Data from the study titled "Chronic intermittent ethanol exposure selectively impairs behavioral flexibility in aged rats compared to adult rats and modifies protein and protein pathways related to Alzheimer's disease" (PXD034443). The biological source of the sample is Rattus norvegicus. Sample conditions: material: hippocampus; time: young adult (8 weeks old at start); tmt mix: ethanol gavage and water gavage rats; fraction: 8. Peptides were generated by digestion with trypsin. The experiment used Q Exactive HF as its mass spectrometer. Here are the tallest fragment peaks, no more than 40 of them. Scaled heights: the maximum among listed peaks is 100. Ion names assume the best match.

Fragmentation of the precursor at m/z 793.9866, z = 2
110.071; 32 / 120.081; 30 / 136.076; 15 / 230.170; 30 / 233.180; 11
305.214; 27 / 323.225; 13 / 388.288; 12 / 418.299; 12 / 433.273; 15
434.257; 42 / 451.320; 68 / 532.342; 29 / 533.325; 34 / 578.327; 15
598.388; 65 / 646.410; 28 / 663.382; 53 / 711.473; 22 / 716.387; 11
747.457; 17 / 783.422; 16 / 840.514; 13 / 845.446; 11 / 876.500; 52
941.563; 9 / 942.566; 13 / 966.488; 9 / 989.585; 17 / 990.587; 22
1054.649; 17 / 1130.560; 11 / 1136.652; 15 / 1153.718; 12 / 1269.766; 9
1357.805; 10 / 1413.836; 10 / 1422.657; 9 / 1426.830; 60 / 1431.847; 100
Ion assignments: y1 at 451.320, y2 at 598.388, y3 at 711.473, y4 at 840.514, y5 at 941.563, y6 at 1054.649, y7 at 1153.718, b1 at 434.257, b2 at 533.325, b3 at 646.410, b4 at 747.457, b5 at 876.500, b6 at 989.585, b7 at 1136.652, imm(F) at 120.081, tag ion at 305.214
Likeliest peptide: (+304.21)-EVLTEIFK(+304.21)
Confidence: almost certain, 99%
PTMs: a TMTpro tag on the N-terminus and a TMTpro tag on K8
Chemical formula: C62[13C]14H125N11[15N]4O20
Monoisotopic mass: 1585.9576 Da
Precursor mass error: +0.6 ppm
Backbone bonds with an ion: 7 of 7
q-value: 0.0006
Order not fixed by the main ion series: none